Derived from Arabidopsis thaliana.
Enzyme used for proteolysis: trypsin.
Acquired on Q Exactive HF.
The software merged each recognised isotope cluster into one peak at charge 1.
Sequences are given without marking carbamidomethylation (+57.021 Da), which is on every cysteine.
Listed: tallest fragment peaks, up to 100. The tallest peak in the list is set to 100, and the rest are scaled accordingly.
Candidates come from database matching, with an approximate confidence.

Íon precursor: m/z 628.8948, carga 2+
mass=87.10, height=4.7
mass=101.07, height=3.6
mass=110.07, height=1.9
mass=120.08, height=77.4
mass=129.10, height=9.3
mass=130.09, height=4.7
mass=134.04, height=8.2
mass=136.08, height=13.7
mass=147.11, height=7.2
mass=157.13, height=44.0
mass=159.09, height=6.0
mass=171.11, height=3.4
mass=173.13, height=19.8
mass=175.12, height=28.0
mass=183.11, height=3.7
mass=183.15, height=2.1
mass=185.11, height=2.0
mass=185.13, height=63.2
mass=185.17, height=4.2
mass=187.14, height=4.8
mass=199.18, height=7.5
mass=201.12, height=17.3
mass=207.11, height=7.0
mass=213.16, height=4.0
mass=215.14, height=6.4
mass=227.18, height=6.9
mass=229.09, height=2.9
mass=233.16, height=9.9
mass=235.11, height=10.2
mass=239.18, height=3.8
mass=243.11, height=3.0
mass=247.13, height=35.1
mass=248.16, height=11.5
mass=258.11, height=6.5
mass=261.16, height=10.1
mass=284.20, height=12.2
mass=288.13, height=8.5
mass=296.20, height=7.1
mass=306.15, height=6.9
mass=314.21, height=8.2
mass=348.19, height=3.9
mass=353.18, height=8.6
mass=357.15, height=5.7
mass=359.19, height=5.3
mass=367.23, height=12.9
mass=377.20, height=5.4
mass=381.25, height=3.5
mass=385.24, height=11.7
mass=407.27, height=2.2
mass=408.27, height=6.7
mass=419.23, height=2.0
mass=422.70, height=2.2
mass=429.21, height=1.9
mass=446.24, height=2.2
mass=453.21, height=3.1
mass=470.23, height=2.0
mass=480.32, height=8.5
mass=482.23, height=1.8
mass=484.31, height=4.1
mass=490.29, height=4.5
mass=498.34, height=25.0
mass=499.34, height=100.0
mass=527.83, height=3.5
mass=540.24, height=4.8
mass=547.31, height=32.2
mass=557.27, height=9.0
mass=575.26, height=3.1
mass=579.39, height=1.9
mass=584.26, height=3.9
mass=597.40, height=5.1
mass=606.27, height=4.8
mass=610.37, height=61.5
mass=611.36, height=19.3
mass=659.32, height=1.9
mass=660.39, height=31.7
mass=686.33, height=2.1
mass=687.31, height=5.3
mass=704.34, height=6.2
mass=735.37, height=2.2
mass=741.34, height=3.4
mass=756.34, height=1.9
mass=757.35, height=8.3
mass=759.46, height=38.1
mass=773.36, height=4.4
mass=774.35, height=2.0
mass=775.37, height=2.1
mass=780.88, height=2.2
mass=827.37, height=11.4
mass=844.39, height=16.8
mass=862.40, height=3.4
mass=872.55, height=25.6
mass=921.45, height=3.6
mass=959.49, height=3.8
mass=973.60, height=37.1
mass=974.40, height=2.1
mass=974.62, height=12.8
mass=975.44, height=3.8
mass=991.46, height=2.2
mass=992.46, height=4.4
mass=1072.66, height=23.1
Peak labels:
147.11 → y1 +K
248.16 → y2 +T
377.20 → y3 +E
490.29 → y4 +L
547.31 → y5 +G
660.39 → y6 +L
759.46 → y7 +V
872.55 → y8 +L
973.60 → y9 +T
1072.66 → y10 +V
185.13 → b2 +AL
284.20 → b3 +V
385.24 → b4 +T
597.40 → b6 +LV
129.10 → y1-H2O
130.09 → y1-NH3
359.19 → y3-H2O
527.83 → y10-H2O++
367.23 → b4-H2O
480.32 → b5-H2O
579.39 → b6-H2O
157.13 → a2
296.20 → internal-LVT-H2O
314.21 → internal-LVT
Best candidate: ALVTLVLGLETK
Confidence: 99%
Alternatives: none in contention
Modified residues: none
Elemental formula: C58H105N13O17
Calculated mass: 1255.7751 Da
Mass error: -0.1 ppm
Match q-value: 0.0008
Precursor neutral mass: 1255.775 Da